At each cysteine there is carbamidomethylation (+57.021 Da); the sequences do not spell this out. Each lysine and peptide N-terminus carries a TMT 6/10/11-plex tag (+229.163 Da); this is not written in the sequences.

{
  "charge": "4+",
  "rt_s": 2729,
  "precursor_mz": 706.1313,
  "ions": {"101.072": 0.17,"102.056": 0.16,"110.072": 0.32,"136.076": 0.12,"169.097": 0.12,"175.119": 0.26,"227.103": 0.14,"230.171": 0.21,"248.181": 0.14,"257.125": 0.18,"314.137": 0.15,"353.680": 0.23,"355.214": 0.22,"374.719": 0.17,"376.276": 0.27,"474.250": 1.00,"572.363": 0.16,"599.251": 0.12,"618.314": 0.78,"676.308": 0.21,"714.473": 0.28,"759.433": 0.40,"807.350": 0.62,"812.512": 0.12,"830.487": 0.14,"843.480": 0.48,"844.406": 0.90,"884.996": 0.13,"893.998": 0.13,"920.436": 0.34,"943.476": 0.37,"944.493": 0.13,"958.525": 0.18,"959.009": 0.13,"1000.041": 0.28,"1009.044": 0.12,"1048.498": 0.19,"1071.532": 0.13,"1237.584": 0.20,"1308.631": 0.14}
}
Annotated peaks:
m/z 175.119: y1
m/z 353.680: y6(2+)
m/z 830.487: b6
m/z 759.433: b12(2+)
m/z 843.480: b14(2+)
m/z 893.998: b15(2+)
m/z 958.525: b16(2+)
m/z 1009.044: b17(2+)
m/z 884.996: b15-H2O(2+)
m/z 1000.041: b17-H2O(2+)
m/z 102.056: immonium E
m/z 136.076: immonium Y
m/z 230.171: intact tag
Best hit: VSVTVDYIRPASPATETVPAFSER
Match confidence: strong, 90%
Chemical formula: C123[13C]4H202N31[15N]O40 | Precursor error: +3.6 ppm | Intensity explained: 27% | Protein: Staphylococcal nuclease domain-containing protein 1 (Snd1, Q66X93) | Location: 414-437 | Precursor neutral mass: 2820.496 Da | Order taken from the database: V1-D6, Y7-S12, P13-A14, P19-E23
Likely interfering peptide: AMADPEVQQIMSDPAMR/3 at m/z 707.01, with y4 474.250, b4 618.314, y6 676.308, y7 807.350, b6 844.406, y8 920.436, b7 943.476, y9 1048.498, b8 1071.532

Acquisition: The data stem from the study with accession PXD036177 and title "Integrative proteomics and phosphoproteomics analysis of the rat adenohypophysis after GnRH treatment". The sample was taken from Rattus norvegicus. The sample: material: adenohypophysis; multiplexed conditions: negative control and GnRH (gonadorelin) treated. Proteolysis was carried out with trypsin. Precursors were fragmented using HCD; instrument: Q Exactive HF.